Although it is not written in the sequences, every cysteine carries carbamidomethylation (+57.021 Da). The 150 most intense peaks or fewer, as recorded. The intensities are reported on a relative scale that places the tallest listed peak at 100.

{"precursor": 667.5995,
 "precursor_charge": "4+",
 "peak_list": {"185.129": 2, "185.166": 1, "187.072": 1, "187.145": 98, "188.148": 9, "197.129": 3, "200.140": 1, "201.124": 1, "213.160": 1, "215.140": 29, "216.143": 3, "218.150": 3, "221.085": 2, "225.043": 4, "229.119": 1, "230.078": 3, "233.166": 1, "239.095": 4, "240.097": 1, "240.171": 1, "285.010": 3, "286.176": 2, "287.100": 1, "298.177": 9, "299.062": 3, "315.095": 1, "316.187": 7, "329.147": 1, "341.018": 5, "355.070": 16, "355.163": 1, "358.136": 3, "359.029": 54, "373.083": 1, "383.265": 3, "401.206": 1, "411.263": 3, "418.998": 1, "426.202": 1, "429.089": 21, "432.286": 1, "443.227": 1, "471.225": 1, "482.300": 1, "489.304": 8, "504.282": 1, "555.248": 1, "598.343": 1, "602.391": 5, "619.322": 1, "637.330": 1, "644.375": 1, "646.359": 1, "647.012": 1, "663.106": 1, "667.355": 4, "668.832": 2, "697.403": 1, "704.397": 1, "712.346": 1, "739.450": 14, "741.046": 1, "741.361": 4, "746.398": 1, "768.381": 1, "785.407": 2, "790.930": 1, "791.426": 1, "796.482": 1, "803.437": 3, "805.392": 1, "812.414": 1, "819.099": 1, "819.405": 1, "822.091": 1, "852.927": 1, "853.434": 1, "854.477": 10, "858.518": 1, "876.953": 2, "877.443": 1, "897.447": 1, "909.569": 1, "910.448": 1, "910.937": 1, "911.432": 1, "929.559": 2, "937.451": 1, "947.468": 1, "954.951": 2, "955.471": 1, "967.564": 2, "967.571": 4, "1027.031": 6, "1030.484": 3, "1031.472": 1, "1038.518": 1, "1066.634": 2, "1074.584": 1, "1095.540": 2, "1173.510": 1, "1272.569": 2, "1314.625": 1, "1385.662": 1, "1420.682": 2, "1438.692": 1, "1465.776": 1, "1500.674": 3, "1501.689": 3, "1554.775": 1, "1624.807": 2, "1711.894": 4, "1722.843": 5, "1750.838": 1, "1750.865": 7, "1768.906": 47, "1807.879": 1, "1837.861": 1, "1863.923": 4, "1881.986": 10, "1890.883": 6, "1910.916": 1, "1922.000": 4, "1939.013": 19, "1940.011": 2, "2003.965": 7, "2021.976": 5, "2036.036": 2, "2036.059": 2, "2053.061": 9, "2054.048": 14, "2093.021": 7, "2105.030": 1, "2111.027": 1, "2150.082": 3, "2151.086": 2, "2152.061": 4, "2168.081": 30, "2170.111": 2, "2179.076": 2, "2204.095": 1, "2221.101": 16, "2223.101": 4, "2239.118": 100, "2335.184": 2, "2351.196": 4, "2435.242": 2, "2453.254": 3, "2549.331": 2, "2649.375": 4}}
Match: TLTIADNGIGMNRDEVIDHLGTIAK
Conf.: near certain
Modified residues: none; Theoretical neutral mass: 2666.3698 Da; Share of listed intensity explained: 65%; Cleavages seen: 19 of 24; Observed mass: 2666.369 Da
Explained peaks:
y2 +AK	218.150
y4 +TI	432.286
y5 +G	489.304
y6 +L	602.391
y7 +H	739.450
y8 +D	854.477
y9 +I	967.564
y10 +V	1066.634
y11^2 +E	598.343
y14^2 +NRD	790.930
y15 +M	1711.894
y16 +G	1768.906
y17 +I	1881.986
y18 +G	1939.013
y18^3	647.012
y19 +N	2053.061
y19^2	1027.031
y20 +D	2168.081
y21 +A	2239.118
y23 +TI	2453.254
b2 +TL	215.140
b3 +T	316.187
b20	2179.076
y2-H2O	200.140
y2-NH3	201.124
y18-NH3	1922.000
y19-NH3	2036.036
y20-H2O	2150.082
y21-H2O	2221.101
y22-NH3	2335.184
y23-H2O	2435.242
y24-NH3	2549.331
b2-H2O	197.129
b3-H2O	298.177
b4-H2O	411.263
b5-H2O	482.300
b7-NH3	712.346
b8-H2O	768.381
b18-H2O	1910.916
a2	187.145
a20	2151.086
precursor-H2O^4	663.106
IA internal	185.129
VI-CO internal	185.166
AD internal	187.072
VI internal	213.160
EV internal	229.119
DN internal	230.078
TIA internal	286.176
DNG internal	287.100
ADNG internal	358.136
TIAD internal	401.206
a2 M+1	188.148
b2 M+1	216.143
y14^2 M+1	791.426
y18 M+1	1940.011
y19 M+1	2054.048

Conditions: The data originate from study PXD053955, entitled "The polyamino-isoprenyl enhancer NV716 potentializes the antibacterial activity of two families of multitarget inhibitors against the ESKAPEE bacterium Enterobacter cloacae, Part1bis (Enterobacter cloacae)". Organism: Enterobacter cloacae. Experimental condition: strain: ATCC 23355; material: cell lysate; extract: streptavidin enrichment of click-labelled proteins. Enzyme: trypsin. These spectra were measured on Q Exactive Plus. Where isotope peaks gave a fragment's charge, it was converted to its singly charged m/z.